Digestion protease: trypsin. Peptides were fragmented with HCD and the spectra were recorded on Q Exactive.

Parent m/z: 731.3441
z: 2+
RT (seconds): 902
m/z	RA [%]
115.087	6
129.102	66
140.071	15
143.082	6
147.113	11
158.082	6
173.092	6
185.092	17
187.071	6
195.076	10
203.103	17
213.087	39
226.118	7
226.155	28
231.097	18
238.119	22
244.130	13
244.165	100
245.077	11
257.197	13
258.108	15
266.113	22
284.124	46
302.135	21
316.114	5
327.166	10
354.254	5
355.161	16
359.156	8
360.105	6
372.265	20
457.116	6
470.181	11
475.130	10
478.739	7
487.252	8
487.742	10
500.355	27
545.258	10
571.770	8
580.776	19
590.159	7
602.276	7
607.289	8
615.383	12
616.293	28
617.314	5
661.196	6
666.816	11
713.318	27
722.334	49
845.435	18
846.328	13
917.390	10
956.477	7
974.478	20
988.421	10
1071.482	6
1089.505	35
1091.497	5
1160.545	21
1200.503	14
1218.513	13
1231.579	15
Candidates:
  ETAADEDDDKKPK: 99%
Mods: none | Calculated monoisotopic mass: 1460.6631 Da | Precursor mass error: +7.2 ppm | Explained intensity: 76% | Bond coverage: 10 of 12 | Specificity: one end was not made by the enzyme | Order not shown by the fragments: none
Interpreted peaks: 115.09 [AA-CO internal], 129.10 [y1-H2O], 143.08 [AA internal], 147.11 [y1], 173.09 [TA internal], 187.07 [AD internal], 203.10 [a2], 213.09 [b2-H2O], 226.16 [y2-H2O], 231.10 [b2], 244.13 [DK internal], 244.17 [y2], 245.08 [DE internal], 257.20 [KK internal], 258.11 [AAD internal], 284.12 [b3-H2O], 302.14 [b3], 316.11 [ADE internal], 355.16 [b4-H2O], 359.16 [DDK internal], 360.11 [DED internal], 475.13 [DEDD internal], 478.74 [y8-H2O(2+)], 487.25 [DDKK internal], 487.74 [y8(2+)], 500.36 [y4], 545.26 [y9(2+)], 571.77 [y10-H2O(2+)], 580.78 [y10(2+)], 607.29 [y11-H2O(2+)], 615.38 [y5], 616.29 [y11(2+)], 666.82 [y12(2+)], 722.33 [parent-H2O(2+)], 845.44 [y7], 974.48 [y8], 1089.51 [y9], 1160.55 [y10], 1200.50 [b11-H2O], 1218.51 [b11], 1231.58 [y11]